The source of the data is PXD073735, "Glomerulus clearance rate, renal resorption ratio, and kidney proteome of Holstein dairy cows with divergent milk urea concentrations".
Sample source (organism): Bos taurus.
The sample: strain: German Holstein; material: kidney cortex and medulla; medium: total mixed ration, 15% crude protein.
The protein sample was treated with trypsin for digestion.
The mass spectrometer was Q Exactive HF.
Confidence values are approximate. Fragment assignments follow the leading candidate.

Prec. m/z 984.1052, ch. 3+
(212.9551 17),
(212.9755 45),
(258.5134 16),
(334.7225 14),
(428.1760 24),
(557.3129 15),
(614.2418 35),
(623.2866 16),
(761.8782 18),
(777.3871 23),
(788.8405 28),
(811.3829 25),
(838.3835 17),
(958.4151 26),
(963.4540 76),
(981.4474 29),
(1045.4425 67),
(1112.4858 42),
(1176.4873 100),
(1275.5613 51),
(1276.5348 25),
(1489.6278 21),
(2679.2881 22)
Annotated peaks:
811.3829	y7+
958.4151	y8+
1045.4425	y9+
1176.4873	y10+
1275.5613	y11+
1489.6278	y13+
557.3129	b6+
777.3871	b8+
963.4540	b10+
788.8405	b16++
838.3835	b17++
981.4474	y9-CH4SO+
1112.4858	y10-CH4SO+
428.1760	int PSDQ
614.2418	int PSDQAD
Proposed sequence: SKGGNIGYGEPSDQADVVMSM[Oxidation]STDDFVK (0.90)
Molecular formula: C123H192N32O48S2
Theoretical neutral mass: 2949.3008 Da
Precursor error: -2.4 ppm
Share of listed intensity explained: 77%
Backbone bonds with an ion: 10 of 27
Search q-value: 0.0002
Protein match: Hydroxysteroid dehydrogenase-like protein 2 (HSDL2, A4FUZ6)
Organism: Bos taurus
Residues whose order the peaks leave open: S1-I6, G7-Y8, G9-E10, P11-A15, S22-K28